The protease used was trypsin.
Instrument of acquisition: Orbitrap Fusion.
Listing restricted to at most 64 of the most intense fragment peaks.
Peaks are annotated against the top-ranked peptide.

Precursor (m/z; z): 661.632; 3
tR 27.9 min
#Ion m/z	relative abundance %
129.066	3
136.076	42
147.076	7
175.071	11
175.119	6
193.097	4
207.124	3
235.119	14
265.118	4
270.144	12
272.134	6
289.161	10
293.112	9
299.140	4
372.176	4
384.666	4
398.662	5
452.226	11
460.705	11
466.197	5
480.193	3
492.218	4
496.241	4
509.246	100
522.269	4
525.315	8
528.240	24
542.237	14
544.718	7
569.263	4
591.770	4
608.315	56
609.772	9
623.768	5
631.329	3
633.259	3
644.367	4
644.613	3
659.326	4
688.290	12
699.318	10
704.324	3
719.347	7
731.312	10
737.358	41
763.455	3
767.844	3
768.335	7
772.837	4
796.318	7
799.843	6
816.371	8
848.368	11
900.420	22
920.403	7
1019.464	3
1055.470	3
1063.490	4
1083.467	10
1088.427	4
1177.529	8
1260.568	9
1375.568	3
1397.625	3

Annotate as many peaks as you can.
175.12: y1 +R
289.16: y3 +GG
452.23: y4 +Y
509.25: y5 +G
608.32: y6 +V
737.36: y7 +E
900.42: y8 +Y
1063.49: y9 +Y
1177.53: y11 +GG
731.31: y13^2+ +HM[+15.9949]
799.84: y14^2+ +H
848.37: y15^2+ +P
175.07: b2 +SS
522.27: b5 +LPH
659.33: b6 +H
920.40: b9 +M[+15.9949]GG
460.71: b9^2+
1083.47: b10 +Y
542.24: b10^2+
623.77: b11^2+ +Y
1375.57: b12 +E
688.29: b12^2+
272.13: y3-NH3
492.22: y5-NH3
719.35: y7-H2O
1260.57: y12-CH4SO
1397.63: y13-CH4SO
699.32: y13-CH4SO^2+
767.84: y14-CH4SO^2+
816.37: y15-CH4SO^2+
270.14: b3-H2O
1019.46: b10-CH4SO
147.08: a2
631.33: a6
1055.47: a10
207.12: internal PH-CO
235.12: internal PH
265.12: internal YE-CO
293.11: internal YE
372.18: internal PHH
633.26: internal PHHM[+15.9949]GG
136.08: imm. Y

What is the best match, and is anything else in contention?
SSLPHHM[+15.9949]GGYYEVGYGGR (high)

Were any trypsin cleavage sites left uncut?
None were missed.

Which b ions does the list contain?
b2, b5, b6, b9, b10, b11 and b12.

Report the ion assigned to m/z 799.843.
m/z 799.843 is assigned as y14^2+, that is, the last 14 residues (HHMGGYYEVGYGGR), charge 2+.

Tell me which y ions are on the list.
y1, y3, y4, y5, y6, y7, y8, y9, y11, y13, y14 and y15.